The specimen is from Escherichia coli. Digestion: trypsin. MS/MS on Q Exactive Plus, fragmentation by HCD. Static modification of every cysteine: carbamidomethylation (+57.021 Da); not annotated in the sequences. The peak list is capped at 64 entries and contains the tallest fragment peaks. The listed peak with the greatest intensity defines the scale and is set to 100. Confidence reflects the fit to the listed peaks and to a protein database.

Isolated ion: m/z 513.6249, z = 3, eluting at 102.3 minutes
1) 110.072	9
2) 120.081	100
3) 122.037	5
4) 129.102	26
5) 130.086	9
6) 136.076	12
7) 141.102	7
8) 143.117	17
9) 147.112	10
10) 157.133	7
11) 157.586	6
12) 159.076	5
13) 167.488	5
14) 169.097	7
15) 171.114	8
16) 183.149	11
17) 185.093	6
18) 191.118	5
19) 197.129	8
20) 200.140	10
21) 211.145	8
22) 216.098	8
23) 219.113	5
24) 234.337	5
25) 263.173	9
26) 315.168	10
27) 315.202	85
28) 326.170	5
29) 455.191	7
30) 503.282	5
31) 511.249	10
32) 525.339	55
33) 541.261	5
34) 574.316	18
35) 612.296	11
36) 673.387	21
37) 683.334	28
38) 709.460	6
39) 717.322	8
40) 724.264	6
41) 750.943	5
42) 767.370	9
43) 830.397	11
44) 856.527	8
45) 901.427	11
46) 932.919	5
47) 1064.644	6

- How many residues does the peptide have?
  Residue count: 15.

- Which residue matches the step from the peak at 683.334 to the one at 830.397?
  The gap comes to 147.063. The residue that fits is phenylalanine (F), residue mass 147.068.

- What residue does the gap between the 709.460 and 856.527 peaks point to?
  The two peaks differ by 147.067; this matches phenylalanine (F), residue mass 147.068.

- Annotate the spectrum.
    147.11 y1
  315.20 y3
  525.34 y5
  263.17 y5++
  709.46 y7
  856.53 y8
  326.17 b3
  541.26 b5
  612.30 b6
  683.33 b7
  830.40 b8
  129.10 y1-H2O
  130.09 y1-NH3
  200.14 y2-H2O
  185.09 a2
  141.10 int. PA-CO
  169.10 int. PA
  183.15 int. PI-CO
  191.12 int. AF-CO
  211.15 int. PI
  216.10 int. SQ
  219.11 int. AF
  120.08 immonium F

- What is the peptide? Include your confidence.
  - DPISQAAFALPLPAK, 99%